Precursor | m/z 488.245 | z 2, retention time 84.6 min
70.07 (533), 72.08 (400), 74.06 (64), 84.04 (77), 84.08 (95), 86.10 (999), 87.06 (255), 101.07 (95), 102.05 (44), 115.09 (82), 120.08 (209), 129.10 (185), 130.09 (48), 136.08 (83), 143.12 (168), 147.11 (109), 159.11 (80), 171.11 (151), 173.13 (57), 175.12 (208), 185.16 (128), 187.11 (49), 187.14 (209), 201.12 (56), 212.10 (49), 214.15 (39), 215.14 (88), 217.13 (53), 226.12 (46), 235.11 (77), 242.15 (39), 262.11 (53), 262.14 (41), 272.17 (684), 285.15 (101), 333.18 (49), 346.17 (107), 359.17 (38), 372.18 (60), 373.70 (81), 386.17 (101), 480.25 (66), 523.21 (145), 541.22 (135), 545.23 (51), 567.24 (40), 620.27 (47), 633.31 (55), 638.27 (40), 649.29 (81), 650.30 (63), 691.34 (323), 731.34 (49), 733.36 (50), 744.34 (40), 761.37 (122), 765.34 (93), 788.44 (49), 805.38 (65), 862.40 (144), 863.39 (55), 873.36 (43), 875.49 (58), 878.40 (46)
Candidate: LGNPNFADK
P(correct): 99%
Peak identities:
86.10	immonium L/I
70.07	immonium P
691.34	y6
87.06	immonium N
120.08	immonium F
129.10	y1-H2O
143.12	a2
171.11	b2
862.40	y8
147.11	y1
346.17	y6 2+
285.15	b3
84.08	immonium K-NH3
480.25	y4
805.38	y7
545.23	internal PNFAD
333.18	y3
130.09	y1-NH3
262.14	y2

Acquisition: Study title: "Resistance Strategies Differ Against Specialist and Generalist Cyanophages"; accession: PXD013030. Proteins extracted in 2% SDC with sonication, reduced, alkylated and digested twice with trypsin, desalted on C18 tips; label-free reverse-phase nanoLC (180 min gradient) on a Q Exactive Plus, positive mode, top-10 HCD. Sample conditions: organism: Synechococcus; treatment: cyanophage infection. Proteins were proteolysed with trypsin. Fragmented using HCD.